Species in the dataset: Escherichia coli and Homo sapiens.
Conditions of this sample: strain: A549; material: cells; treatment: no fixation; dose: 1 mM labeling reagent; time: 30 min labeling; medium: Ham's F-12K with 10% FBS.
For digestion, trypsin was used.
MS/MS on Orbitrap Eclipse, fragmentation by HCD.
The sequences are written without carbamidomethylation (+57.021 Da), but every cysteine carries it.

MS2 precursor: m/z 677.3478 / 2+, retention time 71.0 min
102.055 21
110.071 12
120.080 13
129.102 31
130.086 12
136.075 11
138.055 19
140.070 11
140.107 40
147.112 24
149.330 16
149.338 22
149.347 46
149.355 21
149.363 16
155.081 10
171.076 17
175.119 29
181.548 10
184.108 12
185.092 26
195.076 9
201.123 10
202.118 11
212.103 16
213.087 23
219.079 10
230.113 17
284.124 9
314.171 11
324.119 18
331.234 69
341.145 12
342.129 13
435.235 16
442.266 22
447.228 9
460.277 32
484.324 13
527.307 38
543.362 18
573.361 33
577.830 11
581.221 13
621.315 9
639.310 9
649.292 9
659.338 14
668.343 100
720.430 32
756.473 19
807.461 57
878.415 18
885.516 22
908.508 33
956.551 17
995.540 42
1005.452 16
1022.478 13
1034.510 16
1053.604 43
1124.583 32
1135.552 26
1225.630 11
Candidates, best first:
- QTESTSFLEK[+56.0262]K (prob. 0.90)
Mods: propionylation on K10
Formula: C59H96N14O22
Error: -1.0 ppm
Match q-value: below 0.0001
Protein's organism: Homo sapiens
Measured neutral mass: 1352.681 Da
Residues the ladder does not order: none
Peaks accounted for: imm E (102.055); imm F (120.080); y1-H2O (129.102); y1-NH3 (130.086); y1 (147.112); a2 (202.118); b2-H2O (212.103); b2-NH3 (213.087); b2 (230.113); internal EK[+56.0262] (314.171); y2 (331.234); b3-H2O (341.145); b3-NH3 (342.129); y3-H2O (442.266); y3 (460.277); y4 (573.361); precursor-H2O²⁺ (668.343); y5 (720.430); y6 (807.461); y7 (908.508); y8 (995.540); b9-H2O (1005.452); y9 (1124.583); y10 (1225.630)